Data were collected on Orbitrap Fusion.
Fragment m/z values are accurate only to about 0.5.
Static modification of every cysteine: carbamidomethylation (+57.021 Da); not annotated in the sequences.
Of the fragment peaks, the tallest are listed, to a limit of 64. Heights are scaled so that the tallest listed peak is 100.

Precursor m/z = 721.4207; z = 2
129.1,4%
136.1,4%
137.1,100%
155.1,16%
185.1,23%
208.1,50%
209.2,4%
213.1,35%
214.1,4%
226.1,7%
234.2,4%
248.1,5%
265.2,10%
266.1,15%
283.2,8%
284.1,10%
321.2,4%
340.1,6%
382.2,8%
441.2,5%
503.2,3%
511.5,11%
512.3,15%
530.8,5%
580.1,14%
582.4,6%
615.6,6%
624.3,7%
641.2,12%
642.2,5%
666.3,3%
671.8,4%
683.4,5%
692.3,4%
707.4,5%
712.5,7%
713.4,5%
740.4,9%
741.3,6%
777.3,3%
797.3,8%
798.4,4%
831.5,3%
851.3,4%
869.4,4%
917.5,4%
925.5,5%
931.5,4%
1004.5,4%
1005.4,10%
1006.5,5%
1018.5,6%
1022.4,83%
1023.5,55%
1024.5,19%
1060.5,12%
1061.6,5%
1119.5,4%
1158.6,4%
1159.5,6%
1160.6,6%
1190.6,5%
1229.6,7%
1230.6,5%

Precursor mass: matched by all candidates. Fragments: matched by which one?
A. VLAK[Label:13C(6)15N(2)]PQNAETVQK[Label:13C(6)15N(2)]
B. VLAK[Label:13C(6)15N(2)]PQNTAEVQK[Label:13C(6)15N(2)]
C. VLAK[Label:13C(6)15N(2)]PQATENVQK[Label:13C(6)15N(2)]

B fits best.

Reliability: 0.99
Annotation: 137.1 (y1-H2O+); 1022.4 (y9+); 1023.5 (y9+ iso1); 213.1 (b2+); 185.1 (a2+); 155.1 (y1+); 266.1 (b3-H2O+); 580.1 (y10++ or b11++); 1060.5 (b10+); 284.1 (b3+); 1005.4 (y9-NH3+); 265.2 (y2-H2O+); 797.3 (y7+); 283.2 (y2+); 382.2 (y3+); 712.5 (prec-H2O++); 1229.6 (y11+); 1159.5 (b11+); 582.4 (y5+); 1160.6 (b11+ iso1); 1230.6 (y11+ iso1); 1061.6 (b10+ iso1); 1006.5 (y9-NH3+ iso1); 683.4 (y6+); 925.5 (y8+); 671.8 (y12++); 1158.6 (y10+); 1004.5 (y9-H2O+); 931.5 (b9+); 798.4 (y7+ iso1); 666.3 (y6-NH3+)